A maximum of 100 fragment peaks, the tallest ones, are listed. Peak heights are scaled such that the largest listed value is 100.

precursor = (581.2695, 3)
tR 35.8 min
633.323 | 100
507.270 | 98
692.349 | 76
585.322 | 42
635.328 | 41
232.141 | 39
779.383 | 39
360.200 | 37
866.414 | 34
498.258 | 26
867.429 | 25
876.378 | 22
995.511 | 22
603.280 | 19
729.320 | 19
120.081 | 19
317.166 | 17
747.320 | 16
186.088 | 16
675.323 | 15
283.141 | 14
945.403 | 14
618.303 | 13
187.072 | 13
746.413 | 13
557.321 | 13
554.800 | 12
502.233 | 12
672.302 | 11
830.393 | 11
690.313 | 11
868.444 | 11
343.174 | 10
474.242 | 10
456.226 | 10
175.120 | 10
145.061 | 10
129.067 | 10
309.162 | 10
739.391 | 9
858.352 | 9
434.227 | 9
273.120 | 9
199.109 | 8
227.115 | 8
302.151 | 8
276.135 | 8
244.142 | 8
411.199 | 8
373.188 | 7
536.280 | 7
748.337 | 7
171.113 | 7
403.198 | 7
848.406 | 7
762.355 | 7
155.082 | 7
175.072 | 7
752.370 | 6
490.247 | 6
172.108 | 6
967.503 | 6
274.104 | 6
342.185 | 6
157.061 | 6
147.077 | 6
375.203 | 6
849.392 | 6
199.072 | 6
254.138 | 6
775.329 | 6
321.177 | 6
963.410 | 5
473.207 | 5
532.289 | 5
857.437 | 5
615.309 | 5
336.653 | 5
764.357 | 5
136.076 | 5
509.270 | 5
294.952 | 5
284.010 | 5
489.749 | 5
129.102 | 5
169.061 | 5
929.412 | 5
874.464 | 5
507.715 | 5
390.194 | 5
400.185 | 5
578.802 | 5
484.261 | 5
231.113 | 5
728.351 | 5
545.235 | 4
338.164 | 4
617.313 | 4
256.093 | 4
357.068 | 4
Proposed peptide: TPGFAESGQ[+0.9840]SSGQFQGR (confidence 0.75) / TPGFAESGQSSGQFQGR at M+1 (confidence 0.25)
From protein: Aryl hydrocarbon receptor nuclear translocator 2 (ARNT2, Q9HBZ2); Organism: Homo sapiens
Fragment ions for the first candidate: 120.081 imm. F; 145.061 int. SG; 147.077 int. SS-CO; 155.082 int. PG; 157.061 int. SS-H2O; 171.113 a2; 175.072 int. SS; 175.120 y1; 186.088 int. GQ; 187.072 int. GQ[+0.9840]; 199.109 b2; 232.141 y2; 254.138 y4 2+; 256.093 int. ESG-H2O; 273.120 int. SGQ; 274.104 int. ESG; 276.135 int. QF; 302.151 int. PGF; 338.164 y6-NH3 2+; 343.174 y3-NH3; 360.200 y3; 373.188 int. PGFA; 375.203 a4; 390.194 y7 2+; 403.198 b4; 456.226 b5-H2O; 474.242 b5; 490.247 y4-NH3; 502.233 int. PGFAE; 507.270 y4; 603.280 b6; 618.303 y5-NH3; 635.328 y5; 672.302 b7-H2O; 675.323 y6-NH3; 690.313 b7; 692.349 y6; 729.320 b8-H2O; 762.355 y7-NH3; 779.383 y7; 848.406 y8-H2O; 849.392 y8-NH3; 866.414 y8; 876.378 b9; 945.403 b10-H2O; 963.410 b10
Another precursor seems to contribute: SRPPFPGQQIPSQSSK [z=3] - 244.142 b2; 321.177 y3; 633.323 y6; 739.391 b7; 874.464 y8; 995.511 b9

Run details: Origin (species): Homo sapiens. Cleavage enzyme: trypsin. Spectra were acquired by HCD fragmentation.